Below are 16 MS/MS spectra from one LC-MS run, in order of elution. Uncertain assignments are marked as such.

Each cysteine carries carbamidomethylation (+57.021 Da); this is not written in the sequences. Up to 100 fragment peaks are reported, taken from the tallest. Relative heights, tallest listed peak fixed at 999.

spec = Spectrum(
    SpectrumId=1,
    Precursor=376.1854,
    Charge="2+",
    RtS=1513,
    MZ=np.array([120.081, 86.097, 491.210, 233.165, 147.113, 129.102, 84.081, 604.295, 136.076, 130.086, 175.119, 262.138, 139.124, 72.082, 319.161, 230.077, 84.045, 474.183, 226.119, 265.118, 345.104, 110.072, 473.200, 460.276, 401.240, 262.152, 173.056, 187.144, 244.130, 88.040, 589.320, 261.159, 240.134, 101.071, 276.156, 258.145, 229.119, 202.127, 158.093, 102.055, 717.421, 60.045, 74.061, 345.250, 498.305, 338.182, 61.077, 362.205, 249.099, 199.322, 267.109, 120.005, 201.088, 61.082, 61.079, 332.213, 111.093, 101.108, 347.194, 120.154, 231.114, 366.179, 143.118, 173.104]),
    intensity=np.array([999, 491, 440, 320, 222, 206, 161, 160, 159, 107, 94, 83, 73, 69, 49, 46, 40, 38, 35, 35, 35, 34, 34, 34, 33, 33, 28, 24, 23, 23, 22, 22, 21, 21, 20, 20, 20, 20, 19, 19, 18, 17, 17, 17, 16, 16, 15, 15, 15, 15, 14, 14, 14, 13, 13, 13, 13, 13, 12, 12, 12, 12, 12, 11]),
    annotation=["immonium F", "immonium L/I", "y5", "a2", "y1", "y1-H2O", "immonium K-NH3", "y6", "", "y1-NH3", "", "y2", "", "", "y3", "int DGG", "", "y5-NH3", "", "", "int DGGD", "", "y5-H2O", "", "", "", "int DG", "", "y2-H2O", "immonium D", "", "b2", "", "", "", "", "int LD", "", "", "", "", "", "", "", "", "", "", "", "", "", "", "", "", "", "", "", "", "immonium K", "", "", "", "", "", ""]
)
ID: FLDGGDK
Certainty: 70%
Next best: anything else 30%

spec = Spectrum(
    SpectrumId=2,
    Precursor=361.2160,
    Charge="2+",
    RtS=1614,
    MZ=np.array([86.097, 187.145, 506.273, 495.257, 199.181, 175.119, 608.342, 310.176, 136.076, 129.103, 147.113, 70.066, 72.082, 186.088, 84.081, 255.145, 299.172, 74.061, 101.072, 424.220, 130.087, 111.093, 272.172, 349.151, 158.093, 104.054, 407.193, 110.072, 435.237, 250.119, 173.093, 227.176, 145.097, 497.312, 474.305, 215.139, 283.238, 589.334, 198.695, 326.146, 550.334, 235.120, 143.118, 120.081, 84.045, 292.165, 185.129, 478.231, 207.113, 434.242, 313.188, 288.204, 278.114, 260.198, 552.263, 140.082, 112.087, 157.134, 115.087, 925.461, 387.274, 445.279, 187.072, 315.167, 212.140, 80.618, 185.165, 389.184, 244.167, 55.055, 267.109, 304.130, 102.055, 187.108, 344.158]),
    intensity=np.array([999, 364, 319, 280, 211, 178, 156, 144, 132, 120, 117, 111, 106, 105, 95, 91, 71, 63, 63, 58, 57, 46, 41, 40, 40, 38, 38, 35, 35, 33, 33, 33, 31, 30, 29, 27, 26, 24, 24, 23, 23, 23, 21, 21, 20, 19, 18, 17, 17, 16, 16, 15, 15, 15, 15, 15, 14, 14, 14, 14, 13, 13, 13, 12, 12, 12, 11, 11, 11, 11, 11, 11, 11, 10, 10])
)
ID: unknown

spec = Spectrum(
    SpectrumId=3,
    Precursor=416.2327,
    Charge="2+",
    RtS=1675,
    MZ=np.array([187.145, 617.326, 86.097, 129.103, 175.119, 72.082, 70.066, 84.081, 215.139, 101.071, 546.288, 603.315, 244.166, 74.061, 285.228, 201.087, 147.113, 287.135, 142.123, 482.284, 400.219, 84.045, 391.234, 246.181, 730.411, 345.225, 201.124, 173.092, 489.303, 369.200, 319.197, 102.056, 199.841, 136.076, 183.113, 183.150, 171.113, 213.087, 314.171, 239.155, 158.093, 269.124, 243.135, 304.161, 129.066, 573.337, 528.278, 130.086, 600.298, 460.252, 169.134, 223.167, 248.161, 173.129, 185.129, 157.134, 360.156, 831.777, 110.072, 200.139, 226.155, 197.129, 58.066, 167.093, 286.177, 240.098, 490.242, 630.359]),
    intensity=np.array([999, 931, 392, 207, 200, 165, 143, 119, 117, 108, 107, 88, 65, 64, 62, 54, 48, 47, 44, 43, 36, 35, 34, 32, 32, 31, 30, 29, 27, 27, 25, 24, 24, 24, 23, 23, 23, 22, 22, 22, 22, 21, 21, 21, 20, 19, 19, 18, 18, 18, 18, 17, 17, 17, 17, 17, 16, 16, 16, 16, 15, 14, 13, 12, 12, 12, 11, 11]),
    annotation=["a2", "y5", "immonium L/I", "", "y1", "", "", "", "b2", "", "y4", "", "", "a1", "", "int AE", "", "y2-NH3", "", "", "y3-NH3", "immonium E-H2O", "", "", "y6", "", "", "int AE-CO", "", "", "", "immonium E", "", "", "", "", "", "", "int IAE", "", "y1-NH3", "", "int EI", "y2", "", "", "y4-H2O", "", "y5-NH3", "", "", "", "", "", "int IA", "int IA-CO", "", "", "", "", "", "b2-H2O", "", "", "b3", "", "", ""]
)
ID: TIAEIER
Certainty: 85%
Next best: anything else 15%

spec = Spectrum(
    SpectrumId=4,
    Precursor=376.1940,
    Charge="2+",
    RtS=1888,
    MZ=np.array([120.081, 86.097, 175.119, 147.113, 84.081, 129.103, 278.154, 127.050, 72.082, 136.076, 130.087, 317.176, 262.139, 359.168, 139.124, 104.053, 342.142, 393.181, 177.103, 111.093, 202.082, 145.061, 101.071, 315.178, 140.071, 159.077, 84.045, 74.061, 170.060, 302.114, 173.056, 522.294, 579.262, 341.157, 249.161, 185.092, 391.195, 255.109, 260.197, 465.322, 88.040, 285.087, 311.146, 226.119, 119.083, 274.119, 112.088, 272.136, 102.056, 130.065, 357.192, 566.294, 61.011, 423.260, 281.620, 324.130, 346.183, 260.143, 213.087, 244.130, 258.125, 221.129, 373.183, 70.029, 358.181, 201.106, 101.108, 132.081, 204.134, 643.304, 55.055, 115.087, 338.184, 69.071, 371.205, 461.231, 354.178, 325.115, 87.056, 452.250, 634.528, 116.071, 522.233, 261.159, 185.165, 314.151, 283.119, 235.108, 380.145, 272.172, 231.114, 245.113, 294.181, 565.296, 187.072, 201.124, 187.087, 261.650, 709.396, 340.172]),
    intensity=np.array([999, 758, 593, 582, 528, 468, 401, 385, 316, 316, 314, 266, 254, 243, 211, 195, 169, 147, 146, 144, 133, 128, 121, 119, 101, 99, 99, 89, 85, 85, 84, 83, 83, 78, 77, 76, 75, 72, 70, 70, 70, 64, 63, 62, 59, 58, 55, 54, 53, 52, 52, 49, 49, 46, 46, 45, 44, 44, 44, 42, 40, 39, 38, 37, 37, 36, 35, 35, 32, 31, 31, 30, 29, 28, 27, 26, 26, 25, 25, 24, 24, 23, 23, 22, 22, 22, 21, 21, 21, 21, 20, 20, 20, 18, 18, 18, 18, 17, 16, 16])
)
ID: none found

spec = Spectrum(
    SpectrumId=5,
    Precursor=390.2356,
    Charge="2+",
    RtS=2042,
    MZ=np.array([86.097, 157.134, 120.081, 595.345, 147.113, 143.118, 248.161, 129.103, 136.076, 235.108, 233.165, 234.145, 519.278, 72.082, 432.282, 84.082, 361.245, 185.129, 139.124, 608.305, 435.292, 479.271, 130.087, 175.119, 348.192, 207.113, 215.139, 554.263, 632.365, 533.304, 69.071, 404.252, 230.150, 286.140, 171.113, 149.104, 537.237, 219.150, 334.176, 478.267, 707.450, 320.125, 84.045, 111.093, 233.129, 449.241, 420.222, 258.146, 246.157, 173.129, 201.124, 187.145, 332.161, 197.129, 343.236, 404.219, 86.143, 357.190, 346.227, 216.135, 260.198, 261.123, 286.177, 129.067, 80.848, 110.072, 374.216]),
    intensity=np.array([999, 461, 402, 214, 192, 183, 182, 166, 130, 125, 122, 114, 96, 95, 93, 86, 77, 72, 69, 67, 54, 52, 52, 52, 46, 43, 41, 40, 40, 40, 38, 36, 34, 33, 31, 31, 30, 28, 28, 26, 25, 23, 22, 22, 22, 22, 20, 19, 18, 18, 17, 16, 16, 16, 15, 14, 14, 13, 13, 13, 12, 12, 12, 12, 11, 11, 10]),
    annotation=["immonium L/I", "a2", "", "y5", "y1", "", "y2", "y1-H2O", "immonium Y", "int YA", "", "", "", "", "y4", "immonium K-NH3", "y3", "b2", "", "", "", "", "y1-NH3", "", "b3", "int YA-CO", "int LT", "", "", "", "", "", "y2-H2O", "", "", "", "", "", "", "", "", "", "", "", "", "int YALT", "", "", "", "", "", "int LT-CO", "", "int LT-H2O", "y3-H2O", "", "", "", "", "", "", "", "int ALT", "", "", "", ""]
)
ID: AIYALTK
Certainty: 75%
Next best: anything else 25%

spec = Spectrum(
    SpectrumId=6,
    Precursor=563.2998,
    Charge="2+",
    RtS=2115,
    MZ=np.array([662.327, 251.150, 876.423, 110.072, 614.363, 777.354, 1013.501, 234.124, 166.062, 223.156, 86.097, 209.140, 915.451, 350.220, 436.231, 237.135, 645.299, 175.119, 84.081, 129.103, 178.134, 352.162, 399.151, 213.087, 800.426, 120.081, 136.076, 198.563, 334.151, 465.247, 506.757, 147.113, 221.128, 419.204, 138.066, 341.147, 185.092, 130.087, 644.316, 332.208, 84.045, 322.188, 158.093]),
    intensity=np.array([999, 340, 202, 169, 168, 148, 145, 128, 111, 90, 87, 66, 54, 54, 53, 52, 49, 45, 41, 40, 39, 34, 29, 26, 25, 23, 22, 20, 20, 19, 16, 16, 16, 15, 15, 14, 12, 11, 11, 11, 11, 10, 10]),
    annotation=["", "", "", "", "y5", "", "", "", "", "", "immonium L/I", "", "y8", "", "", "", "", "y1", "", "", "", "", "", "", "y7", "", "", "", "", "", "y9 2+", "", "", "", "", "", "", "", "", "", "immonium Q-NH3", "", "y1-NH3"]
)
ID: IPDADPQLTR
Certainty: 90%
Apparently also in the isolation window: LHVDPENFR (2+, m/z 563.79): b2 251.150, y2 322.188, b3 350.220, y3 436.231, b4 465.247, y5 662.327, y6 777.354, y7 876.423

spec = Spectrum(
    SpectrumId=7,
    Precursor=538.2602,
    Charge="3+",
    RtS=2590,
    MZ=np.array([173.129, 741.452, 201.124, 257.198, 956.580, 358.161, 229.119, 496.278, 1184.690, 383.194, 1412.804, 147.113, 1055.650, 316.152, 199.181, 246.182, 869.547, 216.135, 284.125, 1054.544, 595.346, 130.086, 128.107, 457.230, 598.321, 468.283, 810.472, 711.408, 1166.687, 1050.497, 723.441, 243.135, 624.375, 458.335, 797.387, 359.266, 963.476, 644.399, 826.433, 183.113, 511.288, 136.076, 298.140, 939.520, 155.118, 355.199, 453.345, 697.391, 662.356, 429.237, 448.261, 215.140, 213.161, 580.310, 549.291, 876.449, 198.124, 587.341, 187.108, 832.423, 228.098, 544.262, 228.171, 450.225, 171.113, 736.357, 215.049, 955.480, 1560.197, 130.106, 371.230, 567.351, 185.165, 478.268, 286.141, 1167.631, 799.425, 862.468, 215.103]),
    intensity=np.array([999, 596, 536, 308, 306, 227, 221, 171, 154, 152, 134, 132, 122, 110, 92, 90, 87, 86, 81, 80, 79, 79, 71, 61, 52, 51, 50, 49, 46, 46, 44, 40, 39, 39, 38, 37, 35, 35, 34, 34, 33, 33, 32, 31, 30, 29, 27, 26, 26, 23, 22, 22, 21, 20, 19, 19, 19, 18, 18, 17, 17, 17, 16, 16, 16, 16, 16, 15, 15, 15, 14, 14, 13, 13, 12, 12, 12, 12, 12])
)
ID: none found
Some peaks fit a peptide that may have been co-isolated: TVDIEVSKPGEVIVK (3+, m/z 538.31): y1 147.113, b2 201.124, y2 246.182, b3 316.152, y3 359.266, b4 429.237, y4 458.335, y6 644.399, y7 741.452, y8 869.547, y9 956.580, y10 1055.650, y11 1184.690, y13 1412.804

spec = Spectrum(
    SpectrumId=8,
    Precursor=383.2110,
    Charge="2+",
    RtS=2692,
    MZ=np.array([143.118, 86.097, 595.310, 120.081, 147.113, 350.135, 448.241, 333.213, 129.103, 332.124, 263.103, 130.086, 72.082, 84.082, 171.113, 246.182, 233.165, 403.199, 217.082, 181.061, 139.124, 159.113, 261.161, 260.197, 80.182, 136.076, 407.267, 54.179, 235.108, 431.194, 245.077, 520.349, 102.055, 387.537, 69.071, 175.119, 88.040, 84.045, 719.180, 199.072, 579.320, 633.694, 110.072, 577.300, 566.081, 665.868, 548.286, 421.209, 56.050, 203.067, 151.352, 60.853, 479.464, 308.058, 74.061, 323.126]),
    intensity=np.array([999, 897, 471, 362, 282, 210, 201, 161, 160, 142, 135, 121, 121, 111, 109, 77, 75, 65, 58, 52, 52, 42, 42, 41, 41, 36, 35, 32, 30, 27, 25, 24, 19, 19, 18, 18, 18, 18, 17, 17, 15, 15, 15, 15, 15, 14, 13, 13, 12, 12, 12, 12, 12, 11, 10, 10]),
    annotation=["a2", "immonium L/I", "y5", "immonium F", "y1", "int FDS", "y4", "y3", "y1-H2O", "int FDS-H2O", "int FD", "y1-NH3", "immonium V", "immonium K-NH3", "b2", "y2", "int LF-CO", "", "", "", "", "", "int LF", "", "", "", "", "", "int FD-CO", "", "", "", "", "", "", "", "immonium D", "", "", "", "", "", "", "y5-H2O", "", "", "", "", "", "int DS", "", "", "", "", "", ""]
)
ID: GLFDSVK
Certainty: 90%

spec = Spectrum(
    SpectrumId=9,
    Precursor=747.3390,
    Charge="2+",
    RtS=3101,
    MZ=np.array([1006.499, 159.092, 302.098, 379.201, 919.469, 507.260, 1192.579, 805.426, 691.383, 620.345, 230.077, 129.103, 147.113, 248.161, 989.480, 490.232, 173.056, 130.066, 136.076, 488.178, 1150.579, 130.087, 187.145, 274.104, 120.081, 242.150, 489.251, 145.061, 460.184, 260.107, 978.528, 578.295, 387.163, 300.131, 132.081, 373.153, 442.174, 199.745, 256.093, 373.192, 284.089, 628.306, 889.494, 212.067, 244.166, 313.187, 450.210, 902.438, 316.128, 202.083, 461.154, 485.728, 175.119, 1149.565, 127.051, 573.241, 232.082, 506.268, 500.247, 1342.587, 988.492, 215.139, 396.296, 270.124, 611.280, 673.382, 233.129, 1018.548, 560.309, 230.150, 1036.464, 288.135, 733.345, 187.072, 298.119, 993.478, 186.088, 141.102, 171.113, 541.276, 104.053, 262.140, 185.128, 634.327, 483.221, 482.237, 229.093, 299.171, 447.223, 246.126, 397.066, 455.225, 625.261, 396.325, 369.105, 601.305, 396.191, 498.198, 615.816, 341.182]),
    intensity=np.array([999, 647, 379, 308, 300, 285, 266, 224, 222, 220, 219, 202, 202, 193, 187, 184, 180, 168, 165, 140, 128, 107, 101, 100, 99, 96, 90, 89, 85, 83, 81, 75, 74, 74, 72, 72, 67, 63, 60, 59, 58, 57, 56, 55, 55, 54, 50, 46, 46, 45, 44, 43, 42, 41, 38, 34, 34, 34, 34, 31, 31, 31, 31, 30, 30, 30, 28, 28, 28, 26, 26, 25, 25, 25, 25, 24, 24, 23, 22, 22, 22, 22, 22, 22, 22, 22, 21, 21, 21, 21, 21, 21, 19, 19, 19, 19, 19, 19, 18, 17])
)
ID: unidentified

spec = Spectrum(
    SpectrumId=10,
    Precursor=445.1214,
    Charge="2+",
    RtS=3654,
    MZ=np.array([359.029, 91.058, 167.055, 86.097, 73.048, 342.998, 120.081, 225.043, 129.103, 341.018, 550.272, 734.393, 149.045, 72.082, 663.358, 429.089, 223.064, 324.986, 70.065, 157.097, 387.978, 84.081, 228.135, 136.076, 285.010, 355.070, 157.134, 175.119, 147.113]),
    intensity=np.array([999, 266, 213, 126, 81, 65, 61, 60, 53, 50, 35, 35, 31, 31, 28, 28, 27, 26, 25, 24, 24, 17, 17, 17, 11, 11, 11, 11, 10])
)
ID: not identified

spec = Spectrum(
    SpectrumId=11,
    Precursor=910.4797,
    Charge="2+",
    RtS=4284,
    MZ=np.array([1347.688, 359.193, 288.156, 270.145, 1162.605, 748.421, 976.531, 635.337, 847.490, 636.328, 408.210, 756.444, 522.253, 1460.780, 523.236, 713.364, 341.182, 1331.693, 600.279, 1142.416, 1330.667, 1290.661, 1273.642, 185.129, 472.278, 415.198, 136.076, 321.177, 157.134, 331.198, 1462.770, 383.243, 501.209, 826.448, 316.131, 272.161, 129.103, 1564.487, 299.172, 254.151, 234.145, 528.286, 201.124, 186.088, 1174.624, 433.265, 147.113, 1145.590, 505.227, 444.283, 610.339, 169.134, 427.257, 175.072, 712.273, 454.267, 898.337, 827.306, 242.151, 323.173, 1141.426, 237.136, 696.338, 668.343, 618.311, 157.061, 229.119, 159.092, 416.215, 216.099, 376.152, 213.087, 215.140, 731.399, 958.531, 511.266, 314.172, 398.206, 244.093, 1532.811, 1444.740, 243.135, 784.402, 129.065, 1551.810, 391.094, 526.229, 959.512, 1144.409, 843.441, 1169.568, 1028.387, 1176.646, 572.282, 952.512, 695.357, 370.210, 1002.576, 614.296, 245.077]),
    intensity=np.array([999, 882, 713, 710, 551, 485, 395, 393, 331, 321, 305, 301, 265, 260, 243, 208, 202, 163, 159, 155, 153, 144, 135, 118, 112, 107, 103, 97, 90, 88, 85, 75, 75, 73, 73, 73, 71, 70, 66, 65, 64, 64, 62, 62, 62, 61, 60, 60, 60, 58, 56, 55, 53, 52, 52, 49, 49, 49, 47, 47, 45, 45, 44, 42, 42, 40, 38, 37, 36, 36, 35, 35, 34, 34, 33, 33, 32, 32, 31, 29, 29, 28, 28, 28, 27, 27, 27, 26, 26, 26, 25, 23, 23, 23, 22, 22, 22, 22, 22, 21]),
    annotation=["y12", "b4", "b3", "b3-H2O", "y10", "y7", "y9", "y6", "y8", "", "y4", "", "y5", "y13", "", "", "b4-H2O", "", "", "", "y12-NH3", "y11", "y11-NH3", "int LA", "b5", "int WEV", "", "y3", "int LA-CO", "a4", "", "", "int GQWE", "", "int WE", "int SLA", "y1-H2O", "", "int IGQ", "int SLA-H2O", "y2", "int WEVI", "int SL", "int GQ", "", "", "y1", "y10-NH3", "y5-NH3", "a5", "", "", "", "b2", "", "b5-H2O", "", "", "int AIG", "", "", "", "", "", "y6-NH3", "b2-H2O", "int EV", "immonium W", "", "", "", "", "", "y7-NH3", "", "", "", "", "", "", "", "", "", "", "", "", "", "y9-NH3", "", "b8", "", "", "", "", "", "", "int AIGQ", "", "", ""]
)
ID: SSLAIGQWEVILNSSSK as its M+1 isotope
Certainty: 90%

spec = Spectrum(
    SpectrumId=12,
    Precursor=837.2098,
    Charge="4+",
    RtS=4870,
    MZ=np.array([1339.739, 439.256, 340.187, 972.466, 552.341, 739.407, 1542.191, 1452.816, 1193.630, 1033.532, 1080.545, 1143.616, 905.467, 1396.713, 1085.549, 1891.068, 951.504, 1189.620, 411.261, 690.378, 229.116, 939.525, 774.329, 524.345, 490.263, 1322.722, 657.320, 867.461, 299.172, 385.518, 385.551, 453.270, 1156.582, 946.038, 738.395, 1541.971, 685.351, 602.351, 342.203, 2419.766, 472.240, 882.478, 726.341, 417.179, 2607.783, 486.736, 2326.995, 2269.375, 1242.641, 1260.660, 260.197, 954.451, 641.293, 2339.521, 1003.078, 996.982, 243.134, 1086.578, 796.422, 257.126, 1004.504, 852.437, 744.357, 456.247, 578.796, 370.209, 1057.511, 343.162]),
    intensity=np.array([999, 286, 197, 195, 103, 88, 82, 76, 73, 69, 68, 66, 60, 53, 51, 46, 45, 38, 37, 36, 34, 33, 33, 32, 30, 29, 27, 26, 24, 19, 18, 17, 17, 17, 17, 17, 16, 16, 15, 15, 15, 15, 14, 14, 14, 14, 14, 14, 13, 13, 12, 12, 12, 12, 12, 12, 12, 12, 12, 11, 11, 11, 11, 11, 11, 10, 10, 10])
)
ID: no peptide assigned
Some peaks fit a peptide that may have been co-isolated: VVSGENASLDIANALPLEVIPVGFTVHNVELK (4+, m/z 836.96): y2 260.197, b5 472.240, y5 602.351, b7 657.320, y6 739.407, b8 744.357, y8 939.525, b10 972.466, b11 1085.549, y10 1143.616, b12 1156.582, y12 1339.739, y13 1452.816, y17 1891.068

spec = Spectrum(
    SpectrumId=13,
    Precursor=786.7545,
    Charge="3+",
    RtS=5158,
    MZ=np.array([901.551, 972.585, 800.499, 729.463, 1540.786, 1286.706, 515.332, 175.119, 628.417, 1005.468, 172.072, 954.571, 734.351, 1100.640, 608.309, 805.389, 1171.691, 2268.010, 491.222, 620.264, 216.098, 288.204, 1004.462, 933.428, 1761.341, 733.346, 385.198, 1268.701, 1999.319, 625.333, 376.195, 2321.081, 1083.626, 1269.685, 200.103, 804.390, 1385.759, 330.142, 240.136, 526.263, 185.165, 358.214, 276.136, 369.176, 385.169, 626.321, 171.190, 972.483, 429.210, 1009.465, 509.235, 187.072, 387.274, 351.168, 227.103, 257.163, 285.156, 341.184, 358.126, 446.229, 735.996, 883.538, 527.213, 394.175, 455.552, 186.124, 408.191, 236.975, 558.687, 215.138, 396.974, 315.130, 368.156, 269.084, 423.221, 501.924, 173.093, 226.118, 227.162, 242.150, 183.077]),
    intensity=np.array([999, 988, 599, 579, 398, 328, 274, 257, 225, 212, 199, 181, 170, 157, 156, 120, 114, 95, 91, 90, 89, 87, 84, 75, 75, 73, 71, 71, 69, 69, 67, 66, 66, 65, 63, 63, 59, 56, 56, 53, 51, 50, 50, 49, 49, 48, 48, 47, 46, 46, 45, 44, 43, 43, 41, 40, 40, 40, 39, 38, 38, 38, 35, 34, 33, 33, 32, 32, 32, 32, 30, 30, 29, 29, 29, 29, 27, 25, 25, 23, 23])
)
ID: not identified

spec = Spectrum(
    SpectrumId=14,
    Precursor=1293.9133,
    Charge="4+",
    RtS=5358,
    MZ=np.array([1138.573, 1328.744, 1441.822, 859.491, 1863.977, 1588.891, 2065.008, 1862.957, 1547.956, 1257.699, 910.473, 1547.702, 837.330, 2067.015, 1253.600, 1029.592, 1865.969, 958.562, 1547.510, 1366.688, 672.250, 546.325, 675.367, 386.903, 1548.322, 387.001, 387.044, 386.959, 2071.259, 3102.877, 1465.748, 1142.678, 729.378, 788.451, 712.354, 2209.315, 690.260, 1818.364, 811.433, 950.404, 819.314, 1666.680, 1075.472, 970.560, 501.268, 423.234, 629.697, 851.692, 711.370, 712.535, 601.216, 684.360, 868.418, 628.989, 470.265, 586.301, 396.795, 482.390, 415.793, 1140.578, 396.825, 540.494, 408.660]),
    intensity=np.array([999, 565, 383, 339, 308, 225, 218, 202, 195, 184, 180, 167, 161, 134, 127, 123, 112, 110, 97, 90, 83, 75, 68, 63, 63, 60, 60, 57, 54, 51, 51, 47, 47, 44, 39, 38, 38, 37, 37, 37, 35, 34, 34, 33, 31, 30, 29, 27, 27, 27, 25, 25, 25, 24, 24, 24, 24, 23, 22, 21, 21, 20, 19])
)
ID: unidentified

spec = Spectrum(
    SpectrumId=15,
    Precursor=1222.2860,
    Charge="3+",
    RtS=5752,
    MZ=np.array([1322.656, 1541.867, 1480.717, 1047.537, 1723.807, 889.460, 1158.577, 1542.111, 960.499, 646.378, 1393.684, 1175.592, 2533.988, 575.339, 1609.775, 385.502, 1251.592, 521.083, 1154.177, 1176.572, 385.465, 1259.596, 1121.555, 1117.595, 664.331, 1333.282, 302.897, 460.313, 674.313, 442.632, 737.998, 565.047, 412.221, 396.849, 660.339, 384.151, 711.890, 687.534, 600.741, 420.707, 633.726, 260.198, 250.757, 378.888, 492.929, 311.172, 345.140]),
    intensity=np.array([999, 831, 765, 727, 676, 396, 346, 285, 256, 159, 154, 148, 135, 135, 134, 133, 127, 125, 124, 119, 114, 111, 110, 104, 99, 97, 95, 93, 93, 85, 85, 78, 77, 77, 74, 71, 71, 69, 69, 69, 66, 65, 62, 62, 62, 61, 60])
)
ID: not identified

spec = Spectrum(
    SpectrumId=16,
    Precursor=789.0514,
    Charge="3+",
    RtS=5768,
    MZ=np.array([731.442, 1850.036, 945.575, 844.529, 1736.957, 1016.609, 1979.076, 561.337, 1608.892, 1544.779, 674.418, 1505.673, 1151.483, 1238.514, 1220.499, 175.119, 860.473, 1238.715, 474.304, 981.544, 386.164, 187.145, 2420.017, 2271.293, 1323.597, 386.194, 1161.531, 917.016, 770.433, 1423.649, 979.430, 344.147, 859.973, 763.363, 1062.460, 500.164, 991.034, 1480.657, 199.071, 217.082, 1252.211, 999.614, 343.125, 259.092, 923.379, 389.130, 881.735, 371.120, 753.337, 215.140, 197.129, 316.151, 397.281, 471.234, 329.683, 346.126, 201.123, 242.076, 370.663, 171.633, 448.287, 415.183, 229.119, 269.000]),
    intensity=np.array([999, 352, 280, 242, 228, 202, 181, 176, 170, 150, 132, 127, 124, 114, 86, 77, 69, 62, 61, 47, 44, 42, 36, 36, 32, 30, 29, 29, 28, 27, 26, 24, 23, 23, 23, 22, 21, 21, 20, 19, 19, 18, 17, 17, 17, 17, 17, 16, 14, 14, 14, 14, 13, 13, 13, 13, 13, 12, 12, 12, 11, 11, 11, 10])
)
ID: no peptide assigned

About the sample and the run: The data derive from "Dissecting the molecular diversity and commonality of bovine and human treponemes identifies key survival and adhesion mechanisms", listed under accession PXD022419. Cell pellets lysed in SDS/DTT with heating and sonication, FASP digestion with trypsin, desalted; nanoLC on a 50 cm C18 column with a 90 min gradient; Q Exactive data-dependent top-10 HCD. Conditions of this sample: organism: Treponema phagedenis; material: cell pellet. The sample was digested using trypsin. For these measurements the instrument was Q Exactive.